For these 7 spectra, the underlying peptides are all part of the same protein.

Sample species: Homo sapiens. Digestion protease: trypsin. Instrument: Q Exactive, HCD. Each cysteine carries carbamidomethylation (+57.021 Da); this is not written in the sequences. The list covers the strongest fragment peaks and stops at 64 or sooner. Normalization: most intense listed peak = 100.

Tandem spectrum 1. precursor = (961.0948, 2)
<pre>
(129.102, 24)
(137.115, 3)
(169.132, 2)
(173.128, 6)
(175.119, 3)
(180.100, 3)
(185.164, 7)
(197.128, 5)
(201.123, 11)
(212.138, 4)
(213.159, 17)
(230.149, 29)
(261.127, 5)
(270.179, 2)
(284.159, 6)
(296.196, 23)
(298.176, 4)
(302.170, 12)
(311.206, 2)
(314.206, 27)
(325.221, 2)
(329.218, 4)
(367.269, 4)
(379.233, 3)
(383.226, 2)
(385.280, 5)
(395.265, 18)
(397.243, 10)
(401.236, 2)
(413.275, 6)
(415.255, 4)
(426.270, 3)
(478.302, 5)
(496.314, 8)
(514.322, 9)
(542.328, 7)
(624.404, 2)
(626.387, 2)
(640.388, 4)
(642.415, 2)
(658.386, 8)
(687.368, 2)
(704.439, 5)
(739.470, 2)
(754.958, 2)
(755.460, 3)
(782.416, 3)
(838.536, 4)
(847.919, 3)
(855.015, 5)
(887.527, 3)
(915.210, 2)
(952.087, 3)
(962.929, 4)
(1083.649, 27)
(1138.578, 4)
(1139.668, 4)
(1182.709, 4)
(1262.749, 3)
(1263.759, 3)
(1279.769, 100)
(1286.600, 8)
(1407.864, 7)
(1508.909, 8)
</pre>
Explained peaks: 169.13 (internal PV-CO) | 173.13 (internal VT-CO) | 175.12 (y1) | 185.16 (a2) | 197.13 (internal PV) | 201.12 (internal VT) | 212.14 (internal TK-H2O) | 213.16 (b2) | 230.15 (internal TK) | 284.16 (internal TVT-H2O) | 296.20 (b3-H2O) | 298.18 (internal PVT) | 302.17 (internal TVT) | 311.21 (internal VTK-H2O) | 314.21 (b3) | 325.22 (internal KPV) | 329.22 (internal VTK) | 385.28 (a4) | 395.27 (b4-H2O) | 397.24 (internal VPVT) | 401.24 (internal VTVT) | 413.28 (b4) | 426.27 (internal VTKP) | 496.31 (b5-H2O) | 514.32 (b5) | 542.33 (y10++) | 624.40 (b6-H2O) | 640.39 (y12++) | 642.42 (b6) | 658.39 (y6) | 704.44 (y13++) | 739.47 (b7) | 754.96 (y14++) | 755.46 (y14++ iso1) | 838.54 (b8) | 855.02 (y16++) | 887.53 (y8) | 952.09 (prec-H2O++) | 1083.65 (y10) | 1182.71 (y11) | 1262.75 (y12-NH3) | 1263.76 (y12-NH3 iso1) | 1279.77 (y12) | 1407.86 (y13) | 1508.91 (y14)
Putative IDs:
* LVTVTKPVPVTKPVTVSR, 0.99

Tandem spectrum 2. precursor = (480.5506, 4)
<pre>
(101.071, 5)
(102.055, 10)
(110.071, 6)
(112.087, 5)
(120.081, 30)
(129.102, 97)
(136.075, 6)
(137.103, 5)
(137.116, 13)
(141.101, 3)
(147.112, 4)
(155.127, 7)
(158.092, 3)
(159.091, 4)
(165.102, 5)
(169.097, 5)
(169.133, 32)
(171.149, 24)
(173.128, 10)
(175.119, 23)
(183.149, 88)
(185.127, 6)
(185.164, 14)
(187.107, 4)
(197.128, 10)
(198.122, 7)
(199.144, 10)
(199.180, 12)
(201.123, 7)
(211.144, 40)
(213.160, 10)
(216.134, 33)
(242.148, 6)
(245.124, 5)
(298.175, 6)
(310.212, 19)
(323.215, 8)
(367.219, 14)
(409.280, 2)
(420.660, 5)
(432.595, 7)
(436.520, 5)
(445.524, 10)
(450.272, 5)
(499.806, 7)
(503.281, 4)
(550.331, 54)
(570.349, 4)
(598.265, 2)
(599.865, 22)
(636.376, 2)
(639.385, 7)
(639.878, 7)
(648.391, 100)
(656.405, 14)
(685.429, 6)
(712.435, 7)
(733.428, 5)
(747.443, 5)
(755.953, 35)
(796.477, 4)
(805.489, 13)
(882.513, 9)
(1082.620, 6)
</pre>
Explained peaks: 112.09 (immonium R-NH3) | 158.09 (y1-NH3) | 169.10 (internal VS-H2O) | 169.13 (internal PV-CO) | 171.15 (internal VV-CO) | 173.13 (internal VT-CO) | 175.12 (y1) | 183.15 (a2) | 185.13 (internal IA) | 185.16 (internal IV-CO) | 187.11 (internal VS) | 197.13 (internal PV) | 198.12 (internal SK-H2O) | 199.14 (internal VV) | 201.12 (internal VT) | 211.14 (b2) | 213.16 (internal IV) | 216.13 (internal SK) | 245.12 (y2-NH3) | 298.18 (internal PVT) | 310.21 (b3) | 367.22 (y10+++) | 409.28 (b4) | 432.60 (y12+++) | 450.27 (y8++) | 499.81 (y9++) | 550.33 (y10++) | 570.35 (y16+++) | 599.87 (y11++) | 639.39 (y6-NH3) | 639.88 (y12-NH3++) | 648.39 (y12++) | 656.41 (y6) | 712.44 (y13++) | 747.44 (y14-NH3++) | 755.95 (y14++) | 796.48 (y15-H2O++) | 805.49 (y15++) | 882.51 (y8-NH3) | 1082.62 (y10-NH3)
Putative IDs:
* PIVVSKPVTVSRPIAISR, 0.99

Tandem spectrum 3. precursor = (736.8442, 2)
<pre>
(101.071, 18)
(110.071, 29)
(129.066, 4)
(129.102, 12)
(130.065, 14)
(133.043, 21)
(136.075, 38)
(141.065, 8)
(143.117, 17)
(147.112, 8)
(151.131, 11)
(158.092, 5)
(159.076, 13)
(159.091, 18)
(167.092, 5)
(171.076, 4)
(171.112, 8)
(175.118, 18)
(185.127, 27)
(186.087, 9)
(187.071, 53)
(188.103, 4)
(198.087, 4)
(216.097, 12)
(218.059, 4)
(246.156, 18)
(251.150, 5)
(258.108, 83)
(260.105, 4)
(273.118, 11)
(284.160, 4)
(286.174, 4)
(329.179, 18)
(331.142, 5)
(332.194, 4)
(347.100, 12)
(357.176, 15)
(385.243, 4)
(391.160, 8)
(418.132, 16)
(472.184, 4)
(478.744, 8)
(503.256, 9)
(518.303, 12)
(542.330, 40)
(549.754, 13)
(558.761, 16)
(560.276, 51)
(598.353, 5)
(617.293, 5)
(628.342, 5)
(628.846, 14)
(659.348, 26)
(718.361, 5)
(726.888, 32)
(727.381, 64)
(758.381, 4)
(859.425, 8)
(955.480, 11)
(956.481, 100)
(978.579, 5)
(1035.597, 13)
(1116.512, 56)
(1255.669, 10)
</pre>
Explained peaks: 133.04 (immonium C(cam)) | 159.08 (a2) | 185.13 (y1) | 187.07 (b2) | 258.11 (b3) | 286.17 (y2) | 329.18 (a4) | 331.14 (internal AVC) | 357.18 (b4) | 385.24 (y3) | 478.74 (y8++) | 549.75 (y9-H2O++) | 558.76 (y9++) | 598.35 (y5) | 758.38 (y6) | 859.43 (y7) | 956.48 (y8) | 1116.51 (y9)
Putative IDs:
* GEAVCPTCNVVTR[Label:13C(6)15N(4)], 0.99

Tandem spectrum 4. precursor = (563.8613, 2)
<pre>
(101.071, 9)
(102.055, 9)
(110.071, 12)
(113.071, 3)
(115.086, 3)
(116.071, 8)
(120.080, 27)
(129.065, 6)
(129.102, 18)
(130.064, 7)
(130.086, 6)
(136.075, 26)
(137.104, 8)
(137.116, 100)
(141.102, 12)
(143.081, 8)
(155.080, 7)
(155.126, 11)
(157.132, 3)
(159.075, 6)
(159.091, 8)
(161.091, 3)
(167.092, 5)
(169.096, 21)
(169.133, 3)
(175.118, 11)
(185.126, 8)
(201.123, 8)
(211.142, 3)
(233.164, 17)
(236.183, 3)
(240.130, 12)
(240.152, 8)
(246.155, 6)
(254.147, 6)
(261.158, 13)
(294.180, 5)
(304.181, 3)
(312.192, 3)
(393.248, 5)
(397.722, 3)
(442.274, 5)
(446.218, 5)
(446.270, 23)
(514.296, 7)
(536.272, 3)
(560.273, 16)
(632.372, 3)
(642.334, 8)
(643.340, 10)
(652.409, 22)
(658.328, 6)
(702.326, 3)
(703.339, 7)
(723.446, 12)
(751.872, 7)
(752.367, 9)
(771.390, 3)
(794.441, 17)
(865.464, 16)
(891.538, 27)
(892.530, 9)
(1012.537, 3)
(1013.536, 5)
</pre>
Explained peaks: 137.12 (y1-H2O) | 155.13 (y1) | 236.18 (b2) | 442.27 (y4) | 446.27 (y9++) | 652.41 (y6) | 723.45 (y7) | 891.54 (y9)
Putative IDs:
* K[Label:13C(6)15N(2)]VPAAPITVSK[Label:13C(6)15N(2)], 0.99

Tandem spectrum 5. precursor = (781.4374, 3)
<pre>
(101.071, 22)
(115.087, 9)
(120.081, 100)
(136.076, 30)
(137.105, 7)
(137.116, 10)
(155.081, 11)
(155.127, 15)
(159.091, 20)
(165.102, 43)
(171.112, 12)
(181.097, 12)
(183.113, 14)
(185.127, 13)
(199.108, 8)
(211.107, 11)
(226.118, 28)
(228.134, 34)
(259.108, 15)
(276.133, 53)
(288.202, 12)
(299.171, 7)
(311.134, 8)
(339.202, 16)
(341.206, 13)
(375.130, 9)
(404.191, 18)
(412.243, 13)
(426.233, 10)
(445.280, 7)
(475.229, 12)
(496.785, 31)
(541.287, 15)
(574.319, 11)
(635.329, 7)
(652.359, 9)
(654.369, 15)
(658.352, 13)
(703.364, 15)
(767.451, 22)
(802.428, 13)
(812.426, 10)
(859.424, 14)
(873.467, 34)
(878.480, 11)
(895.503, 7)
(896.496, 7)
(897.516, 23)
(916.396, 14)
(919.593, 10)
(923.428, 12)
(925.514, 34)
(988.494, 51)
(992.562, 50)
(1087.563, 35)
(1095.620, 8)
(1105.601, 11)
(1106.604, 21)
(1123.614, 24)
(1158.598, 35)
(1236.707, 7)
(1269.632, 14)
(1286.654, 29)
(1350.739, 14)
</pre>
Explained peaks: 101.07 (immonium Q) | 136.08 (immonium Y) | 137.12 (y1-H2O) | 155.13 (y1) | 159.09 (immonium W) | 211.11 (b2-NH3) | 228.13 (b2) | 339.20 (internal PQL) | 341.21 (y2) | 412.24 (y3) | 426.23 (internal PTLN) | 496.79 (y8++) | 541.29 (y4) | 652.36 (y11-NH3++) | 654.37 (y5) | 658.35 (b5) | 767.45 (y6) | 812.43 (b7) | 878.48 (y7-NH3) | 895.50 (y7) | 897.52 (a8) | 925.51 (b8) | 992.56 (y8) | 1095.62 (a10) | 1105.60 (b10-H2O) | 1106.60 (y9) | 1123.61 (b10) | 1236.71 (b11) | 1350.74 (b12)
Putative IDs:
* LNYTR[Label:13C(6)15N(4)]PGLPTLNPQLLEAWK[Label:13C(6)15N(2)], 0.99

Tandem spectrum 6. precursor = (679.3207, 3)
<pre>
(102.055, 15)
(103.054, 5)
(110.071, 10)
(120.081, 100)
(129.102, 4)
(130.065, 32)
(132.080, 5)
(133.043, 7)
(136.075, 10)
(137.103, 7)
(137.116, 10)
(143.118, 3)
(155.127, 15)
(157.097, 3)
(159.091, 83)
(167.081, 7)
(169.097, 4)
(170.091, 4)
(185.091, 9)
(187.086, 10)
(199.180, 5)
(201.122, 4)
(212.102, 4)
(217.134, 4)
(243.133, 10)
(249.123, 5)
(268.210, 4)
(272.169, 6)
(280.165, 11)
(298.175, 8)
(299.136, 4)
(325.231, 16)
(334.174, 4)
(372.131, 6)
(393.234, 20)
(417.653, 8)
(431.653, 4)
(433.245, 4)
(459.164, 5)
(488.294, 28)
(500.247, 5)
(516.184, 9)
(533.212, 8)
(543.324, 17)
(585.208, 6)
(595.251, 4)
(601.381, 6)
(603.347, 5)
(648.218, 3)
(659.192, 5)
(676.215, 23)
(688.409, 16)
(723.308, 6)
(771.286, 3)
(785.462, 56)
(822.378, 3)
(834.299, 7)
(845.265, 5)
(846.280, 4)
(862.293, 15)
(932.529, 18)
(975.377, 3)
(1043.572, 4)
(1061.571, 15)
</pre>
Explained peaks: 102.06 (immonium E) | 120.08 (immonium F) | 133.04 (a1) | 136.08 (immonium Y) | 137.12 (y1-H2O) | 155.13 (y1) | 157.10 (internal PS-CO) | 159.09 (immonium W) | 167.08 (internal PS-H2O) | 185.09 (internal PS) | 201.12 (internal SI) | 212.10 (internal PN) | 243.13 (internal LE) | 268.21 (y2) | 280.17 (internal PSI-H2O) | 298.18 (internal PSI) | 299.14 (internal PNS) | 325.23 (y3) | 334.17 (internal IYG) | 372.13 (b3) | 393.23 (y7++) | 459.16 (b4) | 488.29 (y4) | 516.18 (b5) | 601.38 (y5) | 648.22 (a6) | 659.19 (b6-NH3) | 676.22 (b6) | 688.41 (y6) | 785.46 (y7) | 834.30 (a7) | 845.27 (b7-NH3) | 862.29 (b7) | 932.53 (y8) | 975.38 (b8) | 1061.57 (y9)
Putative IDs:
* CPNSGCWLEFPSIYGLK[Label:13C(6)15N(2)], 0.99

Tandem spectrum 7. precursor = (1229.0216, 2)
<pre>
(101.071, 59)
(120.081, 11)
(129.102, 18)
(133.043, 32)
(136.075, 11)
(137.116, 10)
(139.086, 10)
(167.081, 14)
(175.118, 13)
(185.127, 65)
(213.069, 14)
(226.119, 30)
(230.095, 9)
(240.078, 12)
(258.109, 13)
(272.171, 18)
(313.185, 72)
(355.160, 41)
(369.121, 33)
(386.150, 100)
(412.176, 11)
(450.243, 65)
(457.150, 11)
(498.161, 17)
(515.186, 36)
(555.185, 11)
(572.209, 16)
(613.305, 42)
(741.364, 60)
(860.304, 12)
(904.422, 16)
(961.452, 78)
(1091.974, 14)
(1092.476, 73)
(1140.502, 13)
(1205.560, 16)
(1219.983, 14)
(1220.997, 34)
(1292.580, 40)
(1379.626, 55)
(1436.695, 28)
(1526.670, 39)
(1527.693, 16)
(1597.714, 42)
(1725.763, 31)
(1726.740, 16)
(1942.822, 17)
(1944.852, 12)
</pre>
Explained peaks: 101.07 (immonium Q) | 120.08 (immonium F) | 133.04 (a1) | 136.08 (immonium Y) | 185.13 (y1) | 226.12 (internal PQ) | 230.10 (a2) | 240.08 (b2-H2O) | 258.11 (internal QE) | 313.19 (y2) | 355.16 (internal PQE) | 369.12 (b3-NH3) | 386.15 (b3) | 450.24 (y3) | 498.16 (b4-NH3) | 515.19 (b4) | 555.19 (b5-NH3) | 572.21 (b5) | 613.31 (y4) | 741.36 (y5) | 860.30 (b8) | 904.42 (y6) | 961.45 (y7) | 1091.97 (y19-NH3++) | 1092.48 (y8) | 1140.50 (y20-NH3++) | 1205.56 (y9) | 1292.58 (y10) | 1379.63 (y11) | 1526.67 (y12) | 1597.71 (y13) | 1725.76 (y15) | 1942.82 (y17)
Putative IDs:
* CPQEGCGAAFSSLMGYQYHQR[Label:13C(6)15N(4)], 0.99

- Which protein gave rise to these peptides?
  Zinc finger protein 512B (ZNF512B, Q96KM6).

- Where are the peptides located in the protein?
  CPNSGCWLEFPSIYGLK (107-123), LVTVTKPVPVTKPVTVSR (281-298), PIVVSKPVTVSRPIAISR (299-316), KVPAAPITVSK (472-482), GEAVCPTCNVVTR (508-520), CPQEGCGAAFSSLMGYQYHQR (596-616), LNYTRPGLPTLNPQLLEAWK (722-741).

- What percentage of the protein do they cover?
  13% of the sequence (118 out of 892 residues).